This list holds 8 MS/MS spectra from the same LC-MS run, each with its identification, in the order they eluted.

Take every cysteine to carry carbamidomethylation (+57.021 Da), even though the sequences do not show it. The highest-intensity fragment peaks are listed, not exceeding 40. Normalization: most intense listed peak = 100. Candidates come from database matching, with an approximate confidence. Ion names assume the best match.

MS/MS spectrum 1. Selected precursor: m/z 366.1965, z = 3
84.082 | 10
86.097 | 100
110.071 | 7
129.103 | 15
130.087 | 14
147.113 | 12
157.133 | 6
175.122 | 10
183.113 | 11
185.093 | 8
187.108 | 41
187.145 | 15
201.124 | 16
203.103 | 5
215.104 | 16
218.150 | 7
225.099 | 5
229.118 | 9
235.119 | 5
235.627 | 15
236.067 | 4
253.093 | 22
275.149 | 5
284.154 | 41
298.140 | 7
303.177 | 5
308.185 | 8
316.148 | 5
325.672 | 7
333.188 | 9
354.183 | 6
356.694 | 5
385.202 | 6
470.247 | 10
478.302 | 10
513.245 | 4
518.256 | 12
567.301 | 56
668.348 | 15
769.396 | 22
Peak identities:
y1 +R 175.122
y3 +SA 333.188
y4 +H 470.247
y4 2+ 235.627
y5 +P 567.301
y5 2+ 284.154
y6 +T 668.348
y7 +T 769.396
y7 2+ 385.202
b2 +ID 229.118
y5-H2O 2+ 275.149
y6-H2O 2+ 325.672
a2 201.124
int. TT-H2O 185.093
int. DV-CO 187.108
int. TT 203.103
int. DV 215.104
int. HS 225.099
int. PH 235.119
int. DVT-H2O 298.140
int. DVT 316.148
immonium L/I 86.097
immonium H 110.071
Peptide matches:
1. IDVTTPHSAR, almost certain
Precursor mass error: +0.4 ppm; Bonds covered: 7 of 9; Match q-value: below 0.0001; Order not shown by the fragments: I1-D2, S8-A9

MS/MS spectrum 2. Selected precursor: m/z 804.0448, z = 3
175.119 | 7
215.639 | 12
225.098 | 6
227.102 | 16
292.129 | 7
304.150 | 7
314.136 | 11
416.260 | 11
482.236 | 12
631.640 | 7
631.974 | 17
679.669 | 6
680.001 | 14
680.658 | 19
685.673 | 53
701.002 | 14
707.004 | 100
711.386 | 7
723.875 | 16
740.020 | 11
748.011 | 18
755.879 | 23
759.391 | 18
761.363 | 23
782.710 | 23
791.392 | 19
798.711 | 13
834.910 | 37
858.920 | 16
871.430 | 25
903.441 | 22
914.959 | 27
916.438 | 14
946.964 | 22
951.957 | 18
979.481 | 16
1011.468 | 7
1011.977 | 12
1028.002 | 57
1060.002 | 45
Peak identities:
y1 +R 175.119
y4 +VAA 416.260
y13 2+ 755.879
y14 2+ +A 791.392
y15 2+ +S 834.910
y16 2+ +H 903.441
y17 2+ +S 946.964
y18 2+ +E 1011.468
y19 2+ +P 1060.002
y19 3+ 707.004
y20 3+ +Y 761.363
b3 +GAY 292.129
y13-CH4SO 2+ 723.875
y14-CH4SO 2+ 759.391
y17-CH4SO 2+ 914.959
y18-CH4SO 2+ 979.481
y19-CH4SO 2+ 1028.002
precursor-CH4SO 3+ 782.710
int. PES 314.136
y18 2+ iso1 1011.977
Peptide matches:
1. GAYPESHSAPIHERDM[Oxidation]AEVAAR, highly likely
Precursor mass error: -0.2 ppm; Bonds covered: 10 of 21; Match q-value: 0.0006; Order not shown by the fragments: G1-A2, P10-E18, V19-A21

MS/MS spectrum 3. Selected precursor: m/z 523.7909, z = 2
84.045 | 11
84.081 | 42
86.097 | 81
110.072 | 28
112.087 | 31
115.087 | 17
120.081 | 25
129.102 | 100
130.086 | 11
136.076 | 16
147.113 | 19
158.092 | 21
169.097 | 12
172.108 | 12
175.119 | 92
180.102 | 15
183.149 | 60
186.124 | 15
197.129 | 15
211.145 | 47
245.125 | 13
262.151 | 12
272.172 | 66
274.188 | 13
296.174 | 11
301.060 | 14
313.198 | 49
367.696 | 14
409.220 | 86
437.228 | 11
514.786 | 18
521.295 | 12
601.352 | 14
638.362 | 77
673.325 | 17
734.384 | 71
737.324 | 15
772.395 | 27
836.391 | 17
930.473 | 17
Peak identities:
y1 +R 175.119
y2 +S 262.151
y3 +F 409.220
y6 +PLD 734.384
y6 2+ 367.696
b3 +VGR 313.198
b6 +PLD 638.362
y1-NH3 158.092
y2-NH3 245.125
y7-NH3 2+ 437.228
y8-NH3 930.473
b3-NH3 296.174
a2 129.102
precursor-H2O 2+ 514.786
int. PL-CO 183.149
int. PL 211.145
immonium L/I 86.097
immonium R-NH3 112.087
immonium F 120.081
Peptide matches:
1. VGRPLDFSR, almost certain
Precursor mass error: +0.4 ppm; Bonds covered: 4 of 8; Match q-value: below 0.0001; Order not shown by the fragments: V1-R3, P4-D6

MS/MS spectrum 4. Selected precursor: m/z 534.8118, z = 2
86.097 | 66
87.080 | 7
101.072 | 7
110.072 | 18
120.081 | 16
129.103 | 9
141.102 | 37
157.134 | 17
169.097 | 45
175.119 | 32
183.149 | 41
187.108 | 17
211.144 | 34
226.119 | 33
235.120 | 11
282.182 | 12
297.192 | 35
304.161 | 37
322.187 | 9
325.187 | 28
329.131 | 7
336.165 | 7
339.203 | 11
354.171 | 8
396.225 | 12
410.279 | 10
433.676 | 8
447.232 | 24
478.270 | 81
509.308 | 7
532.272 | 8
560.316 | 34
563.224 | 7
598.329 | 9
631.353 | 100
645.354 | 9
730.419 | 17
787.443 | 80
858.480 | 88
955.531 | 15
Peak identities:
y1 +R 175.119
y4 +SNA 447.232
y5 +L 560.316
y6 +A 631.353
y7 +V 730.419
y8 +G 787.443
y9 +A 858.480
y10 +P 955.531
y10 2+ 478.270
b2 +LP 211.144
b3 +A 282.182
b4 +G 339.203
b6 +VA 509.308
a2 183.149
int. PA-CO 141.102
int. PA 169.097
int. PAG 226.119
int. PAGV 325.187
int. PAGVA 396.225
immonium L/I 86.097
Peptide matches:
1. LPAGVALSNAR, almost certain
Precursor mass error: +0.3 ppm; Bonds covered: 8 of 10; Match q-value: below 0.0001; Order not shown by the fragments: S8-A10

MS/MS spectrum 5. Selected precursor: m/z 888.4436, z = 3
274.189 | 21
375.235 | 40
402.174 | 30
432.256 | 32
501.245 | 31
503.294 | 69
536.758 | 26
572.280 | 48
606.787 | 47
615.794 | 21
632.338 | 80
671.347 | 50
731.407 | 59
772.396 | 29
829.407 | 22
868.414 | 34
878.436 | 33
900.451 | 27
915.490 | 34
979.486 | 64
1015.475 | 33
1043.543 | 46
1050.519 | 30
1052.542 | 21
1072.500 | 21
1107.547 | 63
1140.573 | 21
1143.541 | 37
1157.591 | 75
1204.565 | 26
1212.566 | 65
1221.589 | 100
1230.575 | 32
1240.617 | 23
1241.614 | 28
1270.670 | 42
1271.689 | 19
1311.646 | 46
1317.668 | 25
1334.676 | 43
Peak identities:
y2 +VR 274.189
y3 +T 375.235
y5 +GA 503.294
y6 +E 632.338
y7 +V 731.407
y8 +M[Oxidation] 878.436
y9 +T 979.486
y10 +A 1050.519
y11 +G 1107.547
y12 +N 1221.589
y13 +I 1334.676
b3 +YTH 402.174
b4 +V 501.245
b5 +A 572.280
b6 +V 671.347
b7 +T 772.396
b8 +G 829.407
b9 +A 900.451
b10 +D 1015.475
b11 +G 1072.500
b11 2+ 536.758
b12 +A 1143.541
b13 +S 1230.575
b13 2+ 615.794
y9-CH4SO 915.490
y11-CH4SO 1043.543
y12-CH4SO 1157.591
y12-NH3 1204.565
y13-CH4SO 1270.670
y13-NH3 1317.668
y26-H2O 2+ 1241.614
b13-H2O 1212.566
b13-H2O 2+ 606.787
b14-H2O 1311.646
Peptide matches:
1. YTHVAVTGADGASVINGATM[Oxidation]VEGATVR, almost certain
Precursor mass error: +2.6 ppm; Bonds covered: 22 of 26; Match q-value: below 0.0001; Order not shown by the fragments: Y1-H3, G23-A24, V26-R27

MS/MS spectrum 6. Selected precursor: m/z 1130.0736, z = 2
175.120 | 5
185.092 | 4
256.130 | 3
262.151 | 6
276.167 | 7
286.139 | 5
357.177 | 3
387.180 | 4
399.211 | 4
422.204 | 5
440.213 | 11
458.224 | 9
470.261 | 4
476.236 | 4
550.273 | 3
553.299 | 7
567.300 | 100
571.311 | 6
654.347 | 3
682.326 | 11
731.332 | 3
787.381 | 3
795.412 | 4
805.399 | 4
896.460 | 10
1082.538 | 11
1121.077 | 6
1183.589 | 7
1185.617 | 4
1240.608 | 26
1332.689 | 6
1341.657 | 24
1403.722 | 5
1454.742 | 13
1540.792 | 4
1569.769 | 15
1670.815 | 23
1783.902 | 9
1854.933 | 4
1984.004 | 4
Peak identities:
y1 +R 175.120
y2 +S 262.151
y3 +H 399.211
y5 +PA 567.300
y6 +D 682.326
y7 +I 795.412
y8 +T 896.460
y9 +W 1082.538
y10 +T 1183.589
y11 +G 1240.608
y12 +T 1341.657
y13 +L 1454.742
y14 +D 1569.769
y15 +T 1670.815
y16 +L 1783.902
y17 +A 1854.933
b5 476.236
b8 +LTD 805.399
y5-NH3 550.273
b2-H2O 185.092
b3-H2O 286.139
b5-H2O 458.224
b6-H2O 571.311
b8-H2O 787.381
Peptide matches:
1. TTTTALTDLTGTWTIDPAHSR, highly likely
Precursor mass error: +6.5 ppm; Bonds covered: 16 of 20; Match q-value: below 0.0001; Order not shown by the fragments: P17-A18

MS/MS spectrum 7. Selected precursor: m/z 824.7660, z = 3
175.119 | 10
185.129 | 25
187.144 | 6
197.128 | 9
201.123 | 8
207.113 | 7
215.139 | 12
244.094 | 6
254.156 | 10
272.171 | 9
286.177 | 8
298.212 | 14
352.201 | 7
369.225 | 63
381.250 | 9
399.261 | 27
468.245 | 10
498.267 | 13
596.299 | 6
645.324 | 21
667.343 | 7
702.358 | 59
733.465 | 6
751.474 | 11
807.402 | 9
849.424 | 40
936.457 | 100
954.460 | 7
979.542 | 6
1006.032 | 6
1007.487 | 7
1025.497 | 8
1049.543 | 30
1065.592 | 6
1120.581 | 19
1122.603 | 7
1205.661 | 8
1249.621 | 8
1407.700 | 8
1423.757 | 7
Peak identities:
y2 +RP 272.171
y3 +P 369.225
y4 +E 498.267
y6 +GF 702.358
y7 +F 849.424
y8 +S 936.457
y9 +I 1049.543
y10 +A 1120.581
y11 +E 1249.621
y13 +GT 1407.700
b2 +LA 185.129
b3 +L 298.212
b4 +T 399.261
b8 751.474
b11 +DQA 1065.592
b12 +G 1122.603
b15 +TEA 1423.757
y3-NH3 352.201
b4-H2O 381.250
b8-H2O 733.465
b13-H2O 1205.661
int. LT-CO 187.144
int. PV 197.128
int. IS 201.123
int. LT 215.139
int. DQ 244.094
int. ALT 286.177
int. PVGVD 468.245
Peptide matches:
1. LALTPVGVDQAGTEAISFGFEPRP, almost certain
Precursor mass error: +2.6 ppm; Bonds covered: 15 of 23; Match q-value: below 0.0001; Order not shown by the fragments: L1-A2, P5-V8, D9-A11, G19-F20, R23-P24

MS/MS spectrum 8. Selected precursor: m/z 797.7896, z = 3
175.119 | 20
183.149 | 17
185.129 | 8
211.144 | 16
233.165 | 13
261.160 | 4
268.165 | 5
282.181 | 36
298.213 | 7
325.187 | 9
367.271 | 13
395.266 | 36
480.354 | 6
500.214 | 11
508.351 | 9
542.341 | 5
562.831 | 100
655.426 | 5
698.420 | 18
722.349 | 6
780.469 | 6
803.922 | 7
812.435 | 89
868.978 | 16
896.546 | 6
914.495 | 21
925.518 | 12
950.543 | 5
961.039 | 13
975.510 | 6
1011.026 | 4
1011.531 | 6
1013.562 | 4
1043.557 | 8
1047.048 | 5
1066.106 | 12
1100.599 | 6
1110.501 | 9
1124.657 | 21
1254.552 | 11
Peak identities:
y1 +R 175.119
y10 1124.657
y10 2+ 562.831
y14 2+ 812.435
y15 2+ +I 868.978
y16 2+ +L 925.518
y17 2+ +A 961.039
y19 2+ +PL 1066.106
b2 +FI 261.160
b6 655.426
y14-NH3 2+ 803.922
a2 233.165
int. IP-CO 183.149
int. LA 185.129
int. IP 211.144
int. PLA 282.181
int. LAL 298.213
int. IPLA 395.266
int. PTWD 500.214
int. PLALI 508.351
Peptide matches:
1. FIPLALIPTWDPQLAAAEIRR, highly likely
Precursor mass error: -0.2 ppm; Bonds covered: 7 of 20; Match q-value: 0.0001; Order not shown by the fragments: F1-I2, P3-L4, P8-D11, P12-R20
Probable second peptide in the scan: VGVTALELLPVQASVSEPALLER, charge 3, m/z 797.79; its peaks: y6 698.420, b9 896.546, y8 914.495, y9 1013.562, y10 1100.599

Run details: The sample was obtained from Frankia alni ACN14a. Proteomic profiling of the nitrogen-fixing actinobacterium Frankia alni ACN14a to define proteins involved in its molecular dialogue with its actinorhizal plant host. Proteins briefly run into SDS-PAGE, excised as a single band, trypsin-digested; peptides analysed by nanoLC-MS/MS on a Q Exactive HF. Recorded for this sample: strain: ACN14a. Proteolysis was carried out with trypsin.